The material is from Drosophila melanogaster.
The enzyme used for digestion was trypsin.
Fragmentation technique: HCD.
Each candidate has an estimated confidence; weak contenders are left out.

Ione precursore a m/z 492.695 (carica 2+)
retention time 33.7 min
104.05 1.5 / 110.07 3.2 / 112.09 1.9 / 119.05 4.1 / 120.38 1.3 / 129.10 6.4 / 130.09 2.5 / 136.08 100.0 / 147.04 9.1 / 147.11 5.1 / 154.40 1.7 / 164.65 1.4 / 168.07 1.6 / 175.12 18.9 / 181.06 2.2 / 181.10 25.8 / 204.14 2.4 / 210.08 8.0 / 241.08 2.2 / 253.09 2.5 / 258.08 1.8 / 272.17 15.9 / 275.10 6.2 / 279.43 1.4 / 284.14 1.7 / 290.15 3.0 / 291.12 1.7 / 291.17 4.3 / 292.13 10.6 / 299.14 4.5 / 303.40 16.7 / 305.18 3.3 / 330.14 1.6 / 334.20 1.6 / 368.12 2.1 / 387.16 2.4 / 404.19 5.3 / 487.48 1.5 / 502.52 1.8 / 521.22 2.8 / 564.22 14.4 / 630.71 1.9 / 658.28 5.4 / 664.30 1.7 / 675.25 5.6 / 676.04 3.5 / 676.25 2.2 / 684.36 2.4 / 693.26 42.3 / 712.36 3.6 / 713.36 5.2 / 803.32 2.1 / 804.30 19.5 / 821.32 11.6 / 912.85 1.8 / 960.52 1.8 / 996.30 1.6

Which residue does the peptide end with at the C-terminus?
Arginine, R.

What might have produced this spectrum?
- YQEC[Carbamidomethyl]NDR, probability 0.90

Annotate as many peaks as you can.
{"112.09": "imm. R-NH3", "136.08": "imm. Y", "175.12": "y1", "275.10": "b2-NH3", "290.15": "y2", "292.13": "b2", "387.16": "y3-NH3", "404.19": "y3", "564.22": "y4", "675.25": "y5-H2O", "693.26": "y5", "804.30": "y6-NH3", "821.32": "y6"}

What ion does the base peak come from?
m/z 136.08 represents imm. Y, namely the immonium ion of tyrosine.

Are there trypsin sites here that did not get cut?
No missed sites.